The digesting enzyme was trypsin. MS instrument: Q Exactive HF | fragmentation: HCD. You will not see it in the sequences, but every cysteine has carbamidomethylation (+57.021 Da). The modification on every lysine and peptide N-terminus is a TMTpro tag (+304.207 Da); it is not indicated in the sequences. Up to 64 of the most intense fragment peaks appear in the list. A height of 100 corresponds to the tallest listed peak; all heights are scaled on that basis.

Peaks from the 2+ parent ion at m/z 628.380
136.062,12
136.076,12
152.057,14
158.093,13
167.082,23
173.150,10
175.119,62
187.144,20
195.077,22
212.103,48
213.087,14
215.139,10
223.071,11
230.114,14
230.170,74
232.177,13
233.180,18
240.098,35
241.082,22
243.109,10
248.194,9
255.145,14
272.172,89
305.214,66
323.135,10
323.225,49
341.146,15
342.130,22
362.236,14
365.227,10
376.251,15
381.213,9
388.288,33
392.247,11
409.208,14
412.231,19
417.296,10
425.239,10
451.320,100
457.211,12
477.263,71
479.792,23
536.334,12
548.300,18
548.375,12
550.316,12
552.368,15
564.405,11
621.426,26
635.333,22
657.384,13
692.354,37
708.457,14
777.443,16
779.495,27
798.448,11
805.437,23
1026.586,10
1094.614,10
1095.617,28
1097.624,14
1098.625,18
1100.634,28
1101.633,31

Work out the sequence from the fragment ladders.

Precursor m/z 628.380 at 2+ works out to 1254.745 Da neutral mass.

y series, C-terminal residue first, counted from water plus a proton (19.018):
y1 451.320: +432.302 = K(+304.21)
y2 564.405: +113.085 = L/I
y3 621.426: +57.021 = G
y4 708.457: +87.031 = S
y5 779.495: +71.038 = A
MH+ minus the last y ion: 476.26 = a gap (could be D + G, after taking off the terminal +304.21, in either order)

In the b series, reading runs from the N-terminus and begins at a proton (1.007):
b1 362.236: +361.229 = G with the terminal +304.21
b2 477.263: +115.027 = D
b3 548.300: +71.037 = A
b4 635.333: +87.033 = S
b5 692.354: +57.021 = G
b6 805.437: +113.083 = L/I
Subtracting water and the last b ion from MH+: 432.31 = K(+304.21)

The matched peptide reads GDASGLK and has a calculated mass of 1254.743 Da. Caveat: nothing in these steps tells L from I.

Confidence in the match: 99%
Peak labels:
- 451.320: y1 +K
- 564.405: y2 +L
- 621.426: y3 +G
- 708.457: y4 +S
- 779.495: y5 +A
- 362.236: b1 +G
- 477.263: b2 +D
- 548.300: b3 +A
- 635.333: b4 +S
- 692.354: b5 +G
- 805.437: b6 +L
- 777.443: a6
- 305.214: whole tag